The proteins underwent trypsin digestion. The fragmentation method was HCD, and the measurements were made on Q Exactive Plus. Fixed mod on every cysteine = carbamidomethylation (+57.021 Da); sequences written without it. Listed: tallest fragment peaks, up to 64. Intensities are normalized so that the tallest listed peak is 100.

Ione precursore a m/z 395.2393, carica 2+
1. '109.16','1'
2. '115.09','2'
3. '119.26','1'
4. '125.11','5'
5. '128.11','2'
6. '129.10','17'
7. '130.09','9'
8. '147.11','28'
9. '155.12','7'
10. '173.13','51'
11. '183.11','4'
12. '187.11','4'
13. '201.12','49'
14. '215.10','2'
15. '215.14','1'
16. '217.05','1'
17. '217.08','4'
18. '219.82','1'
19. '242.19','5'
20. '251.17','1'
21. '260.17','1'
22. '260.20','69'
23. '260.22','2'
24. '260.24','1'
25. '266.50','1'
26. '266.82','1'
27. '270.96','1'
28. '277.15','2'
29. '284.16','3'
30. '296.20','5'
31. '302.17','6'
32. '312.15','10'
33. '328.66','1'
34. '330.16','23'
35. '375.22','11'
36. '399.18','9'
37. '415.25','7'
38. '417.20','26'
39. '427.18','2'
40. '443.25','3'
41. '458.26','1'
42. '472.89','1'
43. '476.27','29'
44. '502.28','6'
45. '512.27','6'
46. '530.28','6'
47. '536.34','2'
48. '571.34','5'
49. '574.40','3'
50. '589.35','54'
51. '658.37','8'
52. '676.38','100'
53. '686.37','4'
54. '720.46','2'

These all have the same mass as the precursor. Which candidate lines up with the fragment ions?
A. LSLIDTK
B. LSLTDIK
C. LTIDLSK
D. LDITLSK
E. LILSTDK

Choice B, LSLTDIK.

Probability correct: 0.98
Fragment matches: 147.11 y(1) | 260.20 y(2) | 375.22 y(3) | 476.27 y(4) | 589.35 y(5) | 676.38 y(6) | 201.12 b(2) | 415.25 b(4) | 530.28 b(5) | 129.10 y(1)-H2O | 130.09 y(1)-NH3 | 242.19 y(2)-H2O | 458.26 y(4)-H2O | 571.34 y(5)-H2O | 658.37 y(6)-H2O | 183.11 b(2)-H2O | 296.20 b(3)-H2O | 512.27 b(5)-H2O | 173.13 a(2) | 502.28 a(5) | 215.14 internal LT | 217.08 internal TD | 284.16 internal SLT-H2O | 302.17 internal SLT | 312.15 internal LTD-H2O | 330.16 internal LTD | 417.20 internal SLTD | 443.25 internal LTDI